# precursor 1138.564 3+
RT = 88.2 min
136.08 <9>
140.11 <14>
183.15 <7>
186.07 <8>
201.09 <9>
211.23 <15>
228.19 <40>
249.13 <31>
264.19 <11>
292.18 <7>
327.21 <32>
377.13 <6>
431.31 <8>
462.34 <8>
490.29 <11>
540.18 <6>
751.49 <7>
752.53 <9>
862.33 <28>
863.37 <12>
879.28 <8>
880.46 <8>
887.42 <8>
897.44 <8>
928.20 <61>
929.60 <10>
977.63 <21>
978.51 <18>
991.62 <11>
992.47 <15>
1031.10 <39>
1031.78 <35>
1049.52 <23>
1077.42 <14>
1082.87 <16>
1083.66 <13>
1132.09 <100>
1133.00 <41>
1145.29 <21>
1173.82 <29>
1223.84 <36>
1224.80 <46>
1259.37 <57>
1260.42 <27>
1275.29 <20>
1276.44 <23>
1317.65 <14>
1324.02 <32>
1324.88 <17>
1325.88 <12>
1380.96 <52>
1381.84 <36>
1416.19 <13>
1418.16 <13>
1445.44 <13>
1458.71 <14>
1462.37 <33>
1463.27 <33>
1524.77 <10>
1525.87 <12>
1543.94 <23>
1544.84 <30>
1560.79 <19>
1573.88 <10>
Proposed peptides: {"INVYYN(deam)EATGGNYVPRAVLVDLEPGTMDSVR": "30%", "INVYYNEATGGN(deam)YVPRAVLVDLEPGTMDSVR": "20%"}
Too few site-determining ions to place the modification firmly.
What each peak is under the best match: y8 (862.33), y9 (991.62), y17(2+) (928.20), y18(2+) (977.63), y23(2+) (1223.84), y24(2+) (1259.37), y25(2+) (1324.02), y26(2+) (1380.96), y27(2+) (1462.37), b2 (228.19), b3 (327.21), b4 (490.29), b7 (897.44), b18(2+) (992.47), b2-NH3 (211.23), b6-NH3 (751.49), b7-NH3 (880.46), a4 (462.34), imm(Y) (136.08), y8 13C (863.37)

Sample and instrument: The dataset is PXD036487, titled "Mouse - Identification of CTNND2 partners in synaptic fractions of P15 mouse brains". Taxon: Mus musculus. Sample conditions: strain: Swiss; material: brain synaptic membrane fraction; time: postnatal day 15. Proteins were digested with trypsin. Note that the data were acquired on Orbitrap Fusion with HCD fragmentation. MS2 resolution: low (0.5 m/z tolerance).